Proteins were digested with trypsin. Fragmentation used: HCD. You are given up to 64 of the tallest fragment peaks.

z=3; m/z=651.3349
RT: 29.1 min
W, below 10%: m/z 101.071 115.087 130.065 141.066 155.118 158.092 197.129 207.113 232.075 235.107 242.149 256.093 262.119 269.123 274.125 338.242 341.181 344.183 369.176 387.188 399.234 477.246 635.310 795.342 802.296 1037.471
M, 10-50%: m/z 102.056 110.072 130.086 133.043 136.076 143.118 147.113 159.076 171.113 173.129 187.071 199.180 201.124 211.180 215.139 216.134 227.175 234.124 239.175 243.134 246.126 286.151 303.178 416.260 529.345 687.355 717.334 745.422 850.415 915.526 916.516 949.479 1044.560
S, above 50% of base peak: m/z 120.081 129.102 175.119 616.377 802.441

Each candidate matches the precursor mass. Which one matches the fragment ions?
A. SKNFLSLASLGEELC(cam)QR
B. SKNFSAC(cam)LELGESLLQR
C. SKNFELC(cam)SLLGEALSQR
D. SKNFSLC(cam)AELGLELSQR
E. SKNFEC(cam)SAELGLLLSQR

B (SKNFSAC(cam)LELGESLLQR). How many b and y ions match? 4 for A, 14 for B, 4 for C, 9 for D and 5 for E.

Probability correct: 99%
Labelled peaks:
802.44  y7
120.08  F immonium
175.12  y1
616.38  y5
915.53  y8
102.06  E immonium
416.26  y3
133.04  C(cam) immonium
173.13  int. SL-CO
745.42  y6
303.18  y2
201.12  int. SL
529.35  y4
187.07  int. GE
227.18  int. LL
286.15  y2-NH3
143.12  int. LG-CO
216.13  b2
215.14  int. LE-CO
159.08  int. SA
1044.56  y9
234.12  int. NF-CO
199.18  int. LL-CO
243.13  int. LE
171.11  int. LG
158.09  y1-NH3
262.12  int. NF
207.11  int. FS-CO
141.07  int. SA-H2O
477.25  b4
399.23  y3-NH3
795.34  b7
242.15  int. LQ
1037.47  b9
235.11  int. FS
635.31  b6
387.19  int. LGES
101.07  Q immonium
232.08  int. AC(cam)